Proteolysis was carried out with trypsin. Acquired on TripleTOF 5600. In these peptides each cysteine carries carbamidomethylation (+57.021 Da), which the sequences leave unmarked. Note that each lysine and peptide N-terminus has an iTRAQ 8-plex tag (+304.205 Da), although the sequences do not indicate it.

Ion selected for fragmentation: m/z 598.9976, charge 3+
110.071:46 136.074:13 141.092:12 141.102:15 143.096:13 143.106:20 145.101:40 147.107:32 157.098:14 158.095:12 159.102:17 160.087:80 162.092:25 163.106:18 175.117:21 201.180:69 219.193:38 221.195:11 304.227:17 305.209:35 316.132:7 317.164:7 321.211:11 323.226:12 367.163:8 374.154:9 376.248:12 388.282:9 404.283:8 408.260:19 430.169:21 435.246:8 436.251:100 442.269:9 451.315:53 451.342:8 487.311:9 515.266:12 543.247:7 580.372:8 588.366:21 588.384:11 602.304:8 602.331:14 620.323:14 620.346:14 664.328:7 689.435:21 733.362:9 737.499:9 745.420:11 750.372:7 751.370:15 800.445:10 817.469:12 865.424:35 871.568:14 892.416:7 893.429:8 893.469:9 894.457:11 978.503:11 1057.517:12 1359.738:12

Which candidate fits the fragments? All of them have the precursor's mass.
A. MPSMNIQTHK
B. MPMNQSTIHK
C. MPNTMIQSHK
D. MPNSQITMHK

Option A.

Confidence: firm, 99%
Fragment matches:
451.315	y1 +K
588.384	y2 +H
689.435	y3 +T
817.469	y4 +Q
1359.738	y9
436.251	b1 +M
620.346	b3 +PS
751.370	b4 +M
865.424	b5 +N
978.503	b6 +I
800.445	y4-NH3
602.331	b3-H2O
733.362	b4-H2O
664.328	b9-NH3^2+
408.260	a1
316.132	internal PSM
110.071	imm(H)